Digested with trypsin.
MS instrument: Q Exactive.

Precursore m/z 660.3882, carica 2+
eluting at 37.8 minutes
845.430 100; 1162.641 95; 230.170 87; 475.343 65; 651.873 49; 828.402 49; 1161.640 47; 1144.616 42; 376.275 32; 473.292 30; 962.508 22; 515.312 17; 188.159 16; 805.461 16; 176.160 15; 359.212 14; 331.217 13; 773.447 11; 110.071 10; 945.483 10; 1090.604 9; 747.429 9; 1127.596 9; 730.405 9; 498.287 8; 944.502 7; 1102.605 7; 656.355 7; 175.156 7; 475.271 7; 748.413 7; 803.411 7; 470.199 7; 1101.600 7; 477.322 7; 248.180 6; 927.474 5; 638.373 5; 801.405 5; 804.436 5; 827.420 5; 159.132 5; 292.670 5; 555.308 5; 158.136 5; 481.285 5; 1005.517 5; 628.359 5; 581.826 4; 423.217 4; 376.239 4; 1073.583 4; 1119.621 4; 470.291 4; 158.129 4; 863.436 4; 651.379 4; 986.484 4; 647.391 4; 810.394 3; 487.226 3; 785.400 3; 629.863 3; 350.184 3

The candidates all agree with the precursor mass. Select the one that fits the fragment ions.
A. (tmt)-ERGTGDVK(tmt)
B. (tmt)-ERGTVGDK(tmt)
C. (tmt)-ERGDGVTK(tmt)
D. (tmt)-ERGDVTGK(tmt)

Select A ((tmt)-ERGTGDVK(tmt)).

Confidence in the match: strong
Peak annotations: 376.275 [y(1)], 475.343 [y(2)], 647.391 [y(4)], 805.461 [y(6)], 481.285 [y(7)^2+], 359.212 [b(1)], 515.312 [b(2)], 730.405 [b(5)], 845.430 [b(6)], 423.217 [b(6)^2+], 944.502 [b(7)], 498.287 [b(2)-17], 555.308 [b(3)-17], 656.355 [b(4)-17], 827.420 [b(6)-18], 828.402 [b(6)-17], 927.474 [b(7)-17], 331.217 [a(1)], 651.379 [precursor-18^2+], 651.873 [precursor-17^2+], 230.170 [whole tag]